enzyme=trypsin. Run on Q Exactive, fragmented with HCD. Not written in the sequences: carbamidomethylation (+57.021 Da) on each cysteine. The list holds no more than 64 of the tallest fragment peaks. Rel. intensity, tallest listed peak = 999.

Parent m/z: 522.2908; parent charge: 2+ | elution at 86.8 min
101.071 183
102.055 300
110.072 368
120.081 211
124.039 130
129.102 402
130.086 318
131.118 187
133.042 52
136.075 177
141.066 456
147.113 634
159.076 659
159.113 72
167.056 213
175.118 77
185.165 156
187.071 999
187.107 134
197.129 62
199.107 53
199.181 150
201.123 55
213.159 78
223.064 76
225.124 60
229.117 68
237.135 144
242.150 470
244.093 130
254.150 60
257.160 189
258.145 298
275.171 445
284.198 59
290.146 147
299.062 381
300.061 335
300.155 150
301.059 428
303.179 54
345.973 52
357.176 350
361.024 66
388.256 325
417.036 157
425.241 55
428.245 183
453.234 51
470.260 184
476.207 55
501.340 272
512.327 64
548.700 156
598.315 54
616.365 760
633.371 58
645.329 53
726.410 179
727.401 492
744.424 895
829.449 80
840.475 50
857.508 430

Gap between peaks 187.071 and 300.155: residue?
The residue matching the gap of 113.084 is leucine or isoleucine (L/I), residue mass 113.084.

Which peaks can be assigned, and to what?
101.071 = immonium Q, 102.055 = immonium E, 129.102 = y1-18, 130.086 = y1-17, 147.113 = y1, 159.076 = a2, 187.071 = b2, 201.123 = internal DI-28, 229.117 = internal DI, 242.150 = internal IQ, 244.093 = internal QD, 257.160 = y2-18, 258.145 = y2-17, 275.171 = y2, 300.155 = b3, 357.176 = internal IQD, 388.256 = y3, 470.260 = internal IQDI, 501.340 = y4, 616.365 = y5, 726.410 = y6-18, 727.401 = y6-17, 744.424 = y6, 840.475 = y7-17, 857.508 = y7

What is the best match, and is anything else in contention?
  GEIQDILQK [99%]

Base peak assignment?
At m/z 187.071: b2, corresponding to the first 2 residues (GE), charge 1+.

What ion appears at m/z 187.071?
For m/z 187.071, the assignment is b2: the first 2 residues (GE), charge 1+.

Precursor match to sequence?
We calculate m/z 522.2902, so the error is +1.1 ppm.